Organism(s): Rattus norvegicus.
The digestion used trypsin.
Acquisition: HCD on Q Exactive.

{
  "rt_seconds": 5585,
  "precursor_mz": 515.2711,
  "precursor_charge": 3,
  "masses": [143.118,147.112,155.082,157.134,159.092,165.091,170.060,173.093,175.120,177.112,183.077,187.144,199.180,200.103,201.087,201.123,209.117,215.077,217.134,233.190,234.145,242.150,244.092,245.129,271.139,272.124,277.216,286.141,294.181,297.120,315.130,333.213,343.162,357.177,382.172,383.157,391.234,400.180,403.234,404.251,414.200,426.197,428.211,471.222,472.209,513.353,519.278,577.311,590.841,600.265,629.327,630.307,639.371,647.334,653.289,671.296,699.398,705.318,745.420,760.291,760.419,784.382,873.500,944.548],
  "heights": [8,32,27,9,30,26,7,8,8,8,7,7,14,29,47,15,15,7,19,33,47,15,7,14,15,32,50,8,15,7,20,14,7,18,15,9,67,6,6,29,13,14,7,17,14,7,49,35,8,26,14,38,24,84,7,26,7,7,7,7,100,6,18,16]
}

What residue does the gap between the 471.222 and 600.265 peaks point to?
The separation is 129.043, consistent with glutamate (E) at residue mass 129.043.

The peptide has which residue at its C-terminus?
Lysine (K).

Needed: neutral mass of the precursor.
The m/z less the proton mass (1.00728), all multiplied by 3, is 1542.791 Da.

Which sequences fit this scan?
* GAAAEAEAILQDAVSK	99%

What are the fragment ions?
| m/z | ion |
|---|---|
| 147.112 | y1 |
| 234.145 | y2 |
| 333.213 | y3 |
| 404.251 | y4 |
| 519.278 | y5 |
| 647.334 | y6 |
| 760.419 | y7 |
| 873.500 | y8 |
| 944.548 | y9 |
| 200.103 | b3 |
| 271.139 | b4 |
| 400.180 | b5 |
| 471.222 | b6 |
| 600.265 | b7 |
| 671.296 | b8 |
| 784.382 | b9 |
| 629.327 | y6-H2O |
| 630.307 | y6-NH3 |
| 382.172 | b5-H2O |
| 653.289 | b8-H2O |
| 173.093 | int. AE-CO |
| 183.077 | int. AE-H2O |
| 201.087 | int. AE |
| 242.150 | int. LQ |
| 244.092 | int. QD |
| 272.124 | int. AAE |
| 286.141 | int. DAV |
| 315.130 | int. QDA |
| 343.162 | int. AAAE |
| 357.177 | int. LQD |
| 414.200 | int. QDAV |
| 428.211 | int. LQDA |

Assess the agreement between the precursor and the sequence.
theoretical_mz=515.2703; error=+1.6 ppm.

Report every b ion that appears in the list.
b3, b4, b5, b6, b7, b8 and b9.

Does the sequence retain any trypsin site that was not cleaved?
Missed cleavages: none.